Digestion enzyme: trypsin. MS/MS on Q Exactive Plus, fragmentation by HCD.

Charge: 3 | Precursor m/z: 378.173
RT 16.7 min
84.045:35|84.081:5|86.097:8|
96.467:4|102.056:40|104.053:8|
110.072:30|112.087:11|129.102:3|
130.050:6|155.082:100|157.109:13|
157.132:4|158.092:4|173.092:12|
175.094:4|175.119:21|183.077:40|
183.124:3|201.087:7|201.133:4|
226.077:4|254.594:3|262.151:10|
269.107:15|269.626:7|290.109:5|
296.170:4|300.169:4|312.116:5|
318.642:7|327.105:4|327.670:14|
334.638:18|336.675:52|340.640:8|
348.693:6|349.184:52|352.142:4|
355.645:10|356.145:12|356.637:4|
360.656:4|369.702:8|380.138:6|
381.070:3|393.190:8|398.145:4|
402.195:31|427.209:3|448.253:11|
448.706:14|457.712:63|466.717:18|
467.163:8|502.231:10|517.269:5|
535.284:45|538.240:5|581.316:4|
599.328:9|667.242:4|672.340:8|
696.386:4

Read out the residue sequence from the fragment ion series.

The uncharged mass of the precursor at m/z 378.173 (3+) is 1131.497 Da.

The y ladder begins at 19.018 (water plus a proton) and is read from the C-terminus:
y1 175.119: +156.101 = R
y2 262.151: +87.032 = S
y3 349.184: +87.033 = S
y4 448.253: +99.069 = V
y5 535.284: +87.031 = S
y6 672.340: +137.056 = H
Last y ion to MH+: 460.16 = an open gap

So far the sequence reads [460.16 Da]HSVSSR, with masses in place of the unread parts.

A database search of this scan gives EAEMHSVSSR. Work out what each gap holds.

460.16 = EAEM (calculated 460.163)
The peptide's calculated mass is 1131.498 Da.

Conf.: 0.99
Matched peaks: y1 175.119 | y2 262.151 | y3 349.184 | y3++ 175.094 | y4 448.253 | y5 535.284 | y6 672.340 | y6++ 336.675 | y7++ 402.195 | y8++ 466.717 | y9++ 502.231 | b2 201.087 | y1-H2O 157.109 | y1-NH3 158.092 | y5-H2O 517.269 | y6-H2O++ 327.670 | y7-H2O++ 393.190 | y8-H2O++ 457.712 | b2-H2O 183.077 | b3-H2O 312.116 | a1 102.056 | a2 173.092 | internal MH 269.107 | immonium E-H2O 84.045 | immonium M 104.053 | immonium H 110.072 | immonium R-NH3 112.087